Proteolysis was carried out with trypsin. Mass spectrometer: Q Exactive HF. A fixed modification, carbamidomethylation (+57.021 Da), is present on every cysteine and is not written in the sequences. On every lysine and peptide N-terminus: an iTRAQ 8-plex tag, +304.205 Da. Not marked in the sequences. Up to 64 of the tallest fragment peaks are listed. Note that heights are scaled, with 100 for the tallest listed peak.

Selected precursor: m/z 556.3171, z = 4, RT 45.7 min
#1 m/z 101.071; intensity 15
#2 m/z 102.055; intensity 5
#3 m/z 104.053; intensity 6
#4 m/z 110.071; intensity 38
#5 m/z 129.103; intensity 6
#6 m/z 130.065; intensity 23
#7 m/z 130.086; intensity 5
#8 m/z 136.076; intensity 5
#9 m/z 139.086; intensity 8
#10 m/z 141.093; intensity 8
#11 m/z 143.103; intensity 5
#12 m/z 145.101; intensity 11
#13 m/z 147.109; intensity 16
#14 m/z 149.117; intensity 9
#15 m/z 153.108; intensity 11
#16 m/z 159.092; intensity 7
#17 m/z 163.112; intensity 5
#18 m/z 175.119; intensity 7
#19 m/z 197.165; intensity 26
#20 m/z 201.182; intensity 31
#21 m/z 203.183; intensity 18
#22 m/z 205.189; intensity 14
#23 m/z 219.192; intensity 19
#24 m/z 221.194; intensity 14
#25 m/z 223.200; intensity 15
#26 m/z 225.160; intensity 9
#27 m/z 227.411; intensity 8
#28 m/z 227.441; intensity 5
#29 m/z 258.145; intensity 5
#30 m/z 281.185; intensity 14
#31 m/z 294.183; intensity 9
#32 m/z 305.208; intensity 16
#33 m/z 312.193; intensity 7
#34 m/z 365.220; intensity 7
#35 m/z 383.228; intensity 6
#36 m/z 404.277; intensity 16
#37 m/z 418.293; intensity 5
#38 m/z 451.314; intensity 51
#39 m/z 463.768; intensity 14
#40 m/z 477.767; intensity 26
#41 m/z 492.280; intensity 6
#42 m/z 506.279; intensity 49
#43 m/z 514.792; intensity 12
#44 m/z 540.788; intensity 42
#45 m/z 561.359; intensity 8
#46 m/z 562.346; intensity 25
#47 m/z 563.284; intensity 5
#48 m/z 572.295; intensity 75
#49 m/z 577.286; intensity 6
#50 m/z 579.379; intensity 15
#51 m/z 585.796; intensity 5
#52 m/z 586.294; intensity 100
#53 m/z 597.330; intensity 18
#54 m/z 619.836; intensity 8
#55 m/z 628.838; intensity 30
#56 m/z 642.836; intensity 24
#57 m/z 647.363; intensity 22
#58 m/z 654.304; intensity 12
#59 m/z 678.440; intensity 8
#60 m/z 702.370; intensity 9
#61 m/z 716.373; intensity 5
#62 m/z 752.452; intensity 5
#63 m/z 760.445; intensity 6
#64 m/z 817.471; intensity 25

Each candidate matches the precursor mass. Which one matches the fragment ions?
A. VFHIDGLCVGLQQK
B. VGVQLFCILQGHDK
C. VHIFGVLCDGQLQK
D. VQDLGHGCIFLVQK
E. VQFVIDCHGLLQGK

Option D: VQDLGHGCIFLVQK. Matched b and y ion counts: 3 for A, 2 for B, 3 for C, 12 for D and 2 for E.

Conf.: confident, 99%
Fragment assignments: 586.294 (b8++), 451.314 (y1), 506.279 (b7++), 110.071 (imm(H)), 477.767 (b6++), 562.346 (y2-NH3), 817.471 (b5), 642.836 (b9++), 647.363 (b3), 404.277 (b1), 579.379 (y2), 101.071 (imm(Q)), 678.440 (y3), 760.445 (b4), 577.286 (b8-H2O++), 716.373 (b10++)